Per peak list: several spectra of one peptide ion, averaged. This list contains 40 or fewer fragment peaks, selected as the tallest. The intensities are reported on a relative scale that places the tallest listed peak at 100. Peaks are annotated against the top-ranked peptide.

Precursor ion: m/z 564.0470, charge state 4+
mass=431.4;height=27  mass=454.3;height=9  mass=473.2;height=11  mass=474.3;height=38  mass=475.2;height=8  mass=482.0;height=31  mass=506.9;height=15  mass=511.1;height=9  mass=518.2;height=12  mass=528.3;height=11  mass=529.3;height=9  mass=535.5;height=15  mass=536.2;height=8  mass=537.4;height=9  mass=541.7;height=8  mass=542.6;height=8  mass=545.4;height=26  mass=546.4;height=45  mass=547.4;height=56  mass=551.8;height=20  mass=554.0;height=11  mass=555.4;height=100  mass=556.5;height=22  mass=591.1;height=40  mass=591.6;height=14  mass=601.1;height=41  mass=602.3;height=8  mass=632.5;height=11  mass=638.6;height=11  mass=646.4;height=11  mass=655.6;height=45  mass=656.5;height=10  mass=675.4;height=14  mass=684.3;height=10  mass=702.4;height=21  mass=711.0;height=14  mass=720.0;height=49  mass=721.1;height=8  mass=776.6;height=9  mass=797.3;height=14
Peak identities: y8(2+) 482.0 | y9(2+) +F 555.4 | y10(2+) +A 591.1 | y11(2+) +E 655.6 | y12(2+) +E 720.0 | y13(2+) +I 776.6 | b4 454.3 | b6 +FT 702.4 | b9(2+) +IEE 537.4 | b6-18 684.3 | b5 or y15(3+) 601.1 | b11(2+) or y11-18(2+) 646.4
Shortlist:
1) DPQLFTIEEAFTTVHHLVR (almost certain, 99%)
Modified residues: none; Molecular formula: C103H157N27O30; Theoretical neutral mass: 2252.1590 Da; Protein match: Dolichyl-diphosphooligosaccharide--protein glycosyltransferase subunit stt3 (stt3, O94335); Organism: Schizosaccharomyces pombe; Order not fixed by the main ion series: D1-L4, F5-T6, T12-R19

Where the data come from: The biological source of the sample is Schizosaccharomyces pombe. The experiment used CID for fragmentation. Fragment masses are of low resolution, good to about 0.5 m/z.